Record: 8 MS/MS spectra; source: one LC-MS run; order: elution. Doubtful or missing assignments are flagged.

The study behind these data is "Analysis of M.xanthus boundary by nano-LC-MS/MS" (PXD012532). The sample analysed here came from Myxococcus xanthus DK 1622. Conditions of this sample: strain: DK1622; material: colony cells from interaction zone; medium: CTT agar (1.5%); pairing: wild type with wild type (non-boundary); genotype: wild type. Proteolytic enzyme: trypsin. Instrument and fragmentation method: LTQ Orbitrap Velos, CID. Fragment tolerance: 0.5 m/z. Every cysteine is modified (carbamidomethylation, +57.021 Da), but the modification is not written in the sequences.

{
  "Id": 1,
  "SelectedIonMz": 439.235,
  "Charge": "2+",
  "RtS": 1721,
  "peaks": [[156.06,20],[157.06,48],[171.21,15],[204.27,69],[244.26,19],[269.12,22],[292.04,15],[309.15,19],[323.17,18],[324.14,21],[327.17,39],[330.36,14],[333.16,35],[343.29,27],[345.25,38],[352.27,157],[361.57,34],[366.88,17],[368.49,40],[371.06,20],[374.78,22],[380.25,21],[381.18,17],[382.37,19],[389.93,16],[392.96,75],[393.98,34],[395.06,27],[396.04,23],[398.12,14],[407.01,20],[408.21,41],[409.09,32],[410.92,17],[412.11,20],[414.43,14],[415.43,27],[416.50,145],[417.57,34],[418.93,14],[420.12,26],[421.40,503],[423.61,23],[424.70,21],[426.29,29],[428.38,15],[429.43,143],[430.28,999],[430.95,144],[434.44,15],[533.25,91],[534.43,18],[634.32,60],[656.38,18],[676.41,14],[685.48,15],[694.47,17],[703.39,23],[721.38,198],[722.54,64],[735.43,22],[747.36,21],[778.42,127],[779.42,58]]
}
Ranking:
1. VGSTVTEGK: fairly high, 95%
Modified residues: none
Labelled peaks: 204.27 is y2 +GK, 333.16 is y3 +E, 533.25 is y5 +VT, 634.32 is y6 +T, 721.38 is y7 +S, 778.42 is y8 +G, 157.06 is b2 +VG, 345.25 is b4 +ST, 352.27 is y7-18^2+, 327.17 is b4-18, 426.29 is b5-18, 430.28 is parent-18^2+, 534.43 is y5 isotope, 722.54 is y7 isotope, 779.42 is y8 isotope

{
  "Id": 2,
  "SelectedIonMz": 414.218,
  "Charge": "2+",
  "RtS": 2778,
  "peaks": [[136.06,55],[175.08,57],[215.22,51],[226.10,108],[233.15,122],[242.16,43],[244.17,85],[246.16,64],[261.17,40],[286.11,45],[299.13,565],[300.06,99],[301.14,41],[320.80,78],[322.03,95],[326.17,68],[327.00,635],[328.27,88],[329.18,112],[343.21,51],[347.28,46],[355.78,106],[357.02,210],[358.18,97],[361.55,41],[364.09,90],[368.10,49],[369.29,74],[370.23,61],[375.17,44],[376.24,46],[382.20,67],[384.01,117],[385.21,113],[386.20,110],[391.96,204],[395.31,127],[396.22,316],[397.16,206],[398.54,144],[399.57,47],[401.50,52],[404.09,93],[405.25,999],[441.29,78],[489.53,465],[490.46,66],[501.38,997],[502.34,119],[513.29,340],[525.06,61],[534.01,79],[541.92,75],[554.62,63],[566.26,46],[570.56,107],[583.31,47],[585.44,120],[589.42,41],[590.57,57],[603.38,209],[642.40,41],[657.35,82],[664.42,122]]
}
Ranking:
1. YYGSIPK: low, 50%
2. something unlisted: low, 50%
Labelled peaks: 244.17 is y2 +PK, 357.02 is y3 +I, 501.38 is y5 +GS, 664.42 is y6 +Y, 327.00 is b2 +YY, 384.01 is b3 +G, 226.10 is y2-18, 566.26 is b5-18, 299.13 is a2, 405.25 is parent-18^2+, 502.34 is y5 isotope

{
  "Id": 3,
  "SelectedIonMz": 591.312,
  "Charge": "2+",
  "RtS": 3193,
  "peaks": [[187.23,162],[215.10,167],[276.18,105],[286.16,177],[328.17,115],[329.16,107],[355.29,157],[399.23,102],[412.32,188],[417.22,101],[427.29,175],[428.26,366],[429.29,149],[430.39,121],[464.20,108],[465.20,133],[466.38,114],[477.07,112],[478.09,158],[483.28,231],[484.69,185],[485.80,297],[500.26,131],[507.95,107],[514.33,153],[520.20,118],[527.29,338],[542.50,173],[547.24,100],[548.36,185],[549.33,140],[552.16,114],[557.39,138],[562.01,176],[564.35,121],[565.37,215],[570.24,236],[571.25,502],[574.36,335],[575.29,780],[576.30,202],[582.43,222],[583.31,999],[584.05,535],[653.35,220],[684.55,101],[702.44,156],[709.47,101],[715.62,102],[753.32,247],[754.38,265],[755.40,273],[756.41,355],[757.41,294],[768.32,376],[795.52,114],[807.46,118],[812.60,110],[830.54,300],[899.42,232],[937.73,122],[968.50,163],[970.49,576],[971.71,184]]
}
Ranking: unknown

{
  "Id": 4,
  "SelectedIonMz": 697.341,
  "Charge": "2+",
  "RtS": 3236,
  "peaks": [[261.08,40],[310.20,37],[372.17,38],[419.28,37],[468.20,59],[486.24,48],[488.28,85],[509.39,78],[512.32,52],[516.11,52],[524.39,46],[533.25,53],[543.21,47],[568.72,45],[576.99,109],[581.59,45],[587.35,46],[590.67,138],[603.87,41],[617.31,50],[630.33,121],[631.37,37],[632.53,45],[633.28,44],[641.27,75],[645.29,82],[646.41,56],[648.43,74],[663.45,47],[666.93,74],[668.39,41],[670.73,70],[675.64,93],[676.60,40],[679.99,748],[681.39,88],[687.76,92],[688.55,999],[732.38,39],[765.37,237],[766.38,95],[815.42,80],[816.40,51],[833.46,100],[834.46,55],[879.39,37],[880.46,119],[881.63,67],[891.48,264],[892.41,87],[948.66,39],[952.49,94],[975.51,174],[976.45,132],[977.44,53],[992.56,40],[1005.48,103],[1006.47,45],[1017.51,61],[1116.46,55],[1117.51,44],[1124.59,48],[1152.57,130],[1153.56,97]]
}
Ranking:
1. QLFGDTDEQVNK: fairly high, 90%
Modified residues: none
Labelled peaks: 261.08 is y2 +NK, 488.28 is y4 +QV, 617.31 is y5 +E, 732.38 is y6 +D, 833.46 is y7 +T, 1005.48 is y9 +GD, 1152.57 is y10 +F, 576.99 is y10^2+, 815.42 is y7-18, 372.17 is b3-17, 543.21 is b5-18, 645.29 is b6-17, 1017.51 is b9-17, 1116.46 is b10-17, 533.25 is a5, 688.55 is parent-18^2+, 834.46 is y7 isotope, 1117.51 is b10-17 isotope, 1153.56 is y10 isotope

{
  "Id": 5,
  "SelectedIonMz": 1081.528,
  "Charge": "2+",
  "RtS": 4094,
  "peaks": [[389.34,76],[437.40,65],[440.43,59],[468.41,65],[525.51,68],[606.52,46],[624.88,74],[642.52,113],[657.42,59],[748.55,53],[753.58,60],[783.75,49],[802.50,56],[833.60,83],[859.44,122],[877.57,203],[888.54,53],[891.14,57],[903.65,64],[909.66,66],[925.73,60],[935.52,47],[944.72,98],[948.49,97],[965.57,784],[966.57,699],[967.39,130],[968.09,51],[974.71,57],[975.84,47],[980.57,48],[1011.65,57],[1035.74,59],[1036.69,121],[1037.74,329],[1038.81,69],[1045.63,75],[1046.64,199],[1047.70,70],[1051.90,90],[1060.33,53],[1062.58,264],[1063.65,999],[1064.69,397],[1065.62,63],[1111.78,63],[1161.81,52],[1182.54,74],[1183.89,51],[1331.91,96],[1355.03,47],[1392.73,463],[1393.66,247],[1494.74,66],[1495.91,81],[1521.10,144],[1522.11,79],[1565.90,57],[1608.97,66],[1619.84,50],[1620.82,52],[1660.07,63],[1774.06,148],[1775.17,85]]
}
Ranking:
1. VAADGEVKPLAYDCTSFYR: medium, 75%
2. something unlisted: very low, 25%
Labelled peaks: 833.60 is y6, 948.49 is y7 +D, 1111.78 is y8 +Y, 1182.54 is y9 +A, 1392.73 is y11 +PL, 1521.10 is y12 +K, 1619.84 is y13 +V, 903.65 is y15^2+ +GE, 642.52 is b7, 980.57 is b10 +KPL, 1051.90 is b11 +A, 468.41 is y3-17, 525.51 is b6-18, 753.58 is b8-17, 1660.07 is b16-18, 1393.66 is y11 isotope, 1522.11 is y12 isotope, 1620.82 is y13 isotope

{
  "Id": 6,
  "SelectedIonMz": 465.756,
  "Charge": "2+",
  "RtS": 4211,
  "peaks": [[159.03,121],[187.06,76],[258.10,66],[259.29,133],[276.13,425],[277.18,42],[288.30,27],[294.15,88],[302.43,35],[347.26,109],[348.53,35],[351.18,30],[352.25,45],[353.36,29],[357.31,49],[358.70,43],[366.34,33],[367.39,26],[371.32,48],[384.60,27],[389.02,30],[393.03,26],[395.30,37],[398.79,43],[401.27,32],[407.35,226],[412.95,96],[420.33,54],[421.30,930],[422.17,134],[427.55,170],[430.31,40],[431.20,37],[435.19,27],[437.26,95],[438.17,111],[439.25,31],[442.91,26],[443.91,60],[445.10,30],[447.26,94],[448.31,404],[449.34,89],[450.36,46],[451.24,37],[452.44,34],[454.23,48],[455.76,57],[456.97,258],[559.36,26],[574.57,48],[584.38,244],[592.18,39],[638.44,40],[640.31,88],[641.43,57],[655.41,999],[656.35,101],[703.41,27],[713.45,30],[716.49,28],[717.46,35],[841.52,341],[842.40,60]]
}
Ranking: unidentified

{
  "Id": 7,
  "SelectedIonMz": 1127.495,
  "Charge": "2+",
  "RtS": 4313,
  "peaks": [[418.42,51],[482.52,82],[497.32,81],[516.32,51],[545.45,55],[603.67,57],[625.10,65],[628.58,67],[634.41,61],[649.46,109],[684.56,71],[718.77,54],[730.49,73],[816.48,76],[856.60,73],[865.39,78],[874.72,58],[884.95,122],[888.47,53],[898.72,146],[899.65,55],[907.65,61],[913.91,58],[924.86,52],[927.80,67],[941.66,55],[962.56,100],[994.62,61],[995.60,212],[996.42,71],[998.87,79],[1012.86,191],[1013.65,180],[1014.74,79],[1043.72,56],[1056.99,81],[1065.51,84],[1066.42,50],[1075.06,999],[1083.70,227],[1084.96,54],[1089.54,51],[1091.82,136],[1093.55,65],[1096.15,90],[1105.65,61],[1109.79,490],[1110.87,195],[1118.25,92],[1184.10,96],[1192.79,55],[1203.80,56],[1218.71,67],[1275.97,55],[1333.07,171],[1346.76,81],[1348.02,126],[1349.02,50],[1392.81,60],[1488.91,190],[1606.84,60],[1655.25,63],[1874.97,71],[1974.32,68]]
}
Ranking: no peptide assigned

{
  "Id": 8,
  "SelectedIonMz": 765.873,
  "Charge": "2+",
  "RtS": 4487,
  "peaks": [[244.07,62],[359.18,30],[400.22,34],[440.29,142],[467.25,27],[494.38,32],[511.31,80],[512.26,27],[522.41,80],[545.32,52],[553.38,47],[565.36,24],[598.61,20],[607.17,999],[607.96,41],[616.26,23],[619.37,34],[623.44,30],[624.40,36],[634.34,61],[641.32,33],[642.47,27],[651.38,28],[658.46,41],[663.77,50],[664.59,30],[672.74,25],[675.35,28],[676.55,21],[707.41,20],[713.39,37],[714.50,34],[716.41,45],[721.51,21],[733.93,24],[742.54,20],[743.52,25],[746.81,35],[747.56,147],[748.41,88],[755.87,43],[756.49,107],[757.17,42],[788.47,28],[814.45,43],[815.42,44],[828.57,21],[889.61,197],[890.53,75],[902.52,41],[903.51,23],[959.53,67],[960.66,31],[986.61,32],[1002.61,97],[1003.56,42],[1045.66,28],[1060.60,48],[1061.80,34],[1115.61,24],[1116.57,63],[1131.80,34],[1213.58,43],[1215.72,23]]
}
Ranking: unassigned